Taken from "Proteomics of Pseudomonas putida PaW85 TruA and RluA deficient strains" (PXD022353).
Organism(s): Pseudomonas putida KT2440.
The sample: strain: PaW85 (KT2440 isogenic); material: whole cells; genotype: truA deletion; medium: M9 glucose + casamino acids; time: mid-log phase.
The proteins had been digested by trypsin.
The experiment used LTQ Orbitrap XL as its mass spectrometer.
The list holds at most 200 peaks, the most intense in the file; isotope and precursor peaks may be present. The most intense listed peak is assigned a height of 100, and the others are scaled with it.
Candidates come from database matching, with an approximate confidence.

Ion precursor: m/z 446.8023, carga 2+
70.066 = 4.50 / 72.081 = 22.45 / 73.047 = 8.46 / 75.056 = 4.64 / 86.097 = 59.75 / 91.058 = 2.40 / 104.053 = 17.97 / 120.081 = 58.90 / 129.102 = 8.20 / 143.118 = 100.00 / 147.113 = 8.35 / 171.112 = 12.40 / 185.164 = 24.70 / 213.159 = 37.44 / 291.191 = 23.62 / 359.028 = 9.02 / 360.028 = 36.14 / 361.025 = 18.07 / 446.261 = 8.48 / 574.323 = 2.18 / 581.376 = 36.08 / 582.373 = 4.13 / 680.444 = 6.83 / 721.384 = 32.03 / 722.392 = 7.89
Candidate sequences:
1. VIVPVLPR	90%
Modifications: none | Molecular formula: C43H77N11O9 | Matched intensity: 39% | Cleavages seen: 2 of 7 | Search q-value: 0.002 | Protein match: Cobyric acid synthase (cobQ, Q88M97) | Residues: 251-258 | Organism: Pseudomonas putida
Labelled peaks:
- 70.066: imm P
- 72.081: imm V
- 86.097: imm L/I
- 185.164: a2
- 213.159: b2
- 291.191: y5²⁺
- 581.376: y5
- 680.444: y6